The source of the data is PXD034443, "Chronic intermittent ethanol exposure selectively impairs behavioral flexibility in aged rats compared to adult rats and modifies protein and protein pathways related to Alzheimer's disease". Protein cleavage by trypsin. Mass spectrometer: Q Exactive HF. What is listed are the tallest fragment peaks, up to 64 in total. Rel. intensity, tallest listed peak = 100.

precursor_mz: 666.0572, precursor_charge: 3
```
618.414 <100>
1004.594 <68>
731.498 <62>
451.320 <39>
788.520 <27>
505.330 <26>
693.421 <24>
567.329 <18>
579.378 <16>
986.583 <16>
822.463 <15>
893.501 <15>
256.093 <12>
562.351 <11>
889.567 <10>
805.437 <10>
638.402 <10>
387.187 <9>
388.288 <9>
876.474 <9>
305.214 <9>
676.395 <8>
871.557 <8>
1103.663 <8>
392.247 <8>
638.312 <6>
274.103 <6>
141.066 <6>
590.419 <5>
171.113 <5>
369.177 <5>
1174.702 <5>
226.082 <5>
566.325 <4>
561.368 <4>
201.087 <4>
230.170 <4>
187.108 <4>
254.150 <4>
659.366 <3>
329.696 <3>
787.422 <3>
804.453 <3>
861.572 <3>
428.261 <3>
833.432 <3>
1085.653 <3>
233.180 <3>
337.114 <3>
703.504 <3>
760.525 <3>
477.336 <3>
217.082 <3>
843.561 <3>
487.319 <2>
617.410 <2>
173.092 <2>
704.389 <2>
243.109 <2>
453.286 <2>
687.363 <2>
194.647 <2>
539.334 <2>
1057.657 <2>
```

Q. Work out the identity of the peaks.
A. 451.320 -> y1+; 579.378 -> y2+; 693.421 -> y3+; 822.463 -> y4+; 893.501 -> y5+; 392.247 -> b1+; 505.330 -> b2+; 618.414 -> b3+; 731.498 -> b4+; 788.520 -> b5+; 889.567 -> b6+; 1004.594 -> b7+; 1103.663 -> b8+; 1174.702 -> b9+; 561.368 -> y2-H2O+; 562.351 -> y2-NH3+; 676.395 -> y3-NH3+; 804.453 -> y4-H2O+; 805.437 -> y4-NH3+; 876.474 -> y5-NH3+; 487.319 -> b2-H2O+; 871.557 -> b6-H2O+; 986.583 -> b7-H2O+; 1085.653 -> b8-H2O+; 477.336 -> a2+; 590.419 -> a3+; 703.504 -> a4+; 760.525 -> a5+; 861.572 -> a6+; 171.113 -> LG internal; 173.092 -> AE-CO internal; 201.087 -> AE internal; 217.082 -> TD internal; 243.109 -> NQ internal; 256.093 -> GTD-H2O internal; 274.103 -> GTD internal; 387.187 -> LGTD internal; 305.214 -> intact tag

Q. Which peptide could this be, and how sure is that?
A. (+304.21)-SLLLGTDVAENQK(+304.21) [high, 99%]

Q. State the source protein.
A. Pyridine nucleotide-disulfide oxidoreductase domain-containing protein 2 (Pyroxd2, Q68FT3), residues 134 to 146; number of other genes with the same peptide: 1.

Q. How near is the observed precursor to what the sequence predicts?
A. The calculated m/z comes out at 666.0572, for an error of 0.0 ppm.

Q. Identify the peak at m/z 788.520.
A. m/z 788.520 corresponds to b5+, i.e. the first 5 residues (SLLLG), charge 1+.

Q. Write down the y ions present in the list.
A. y1, y2, y3, y4 and y5.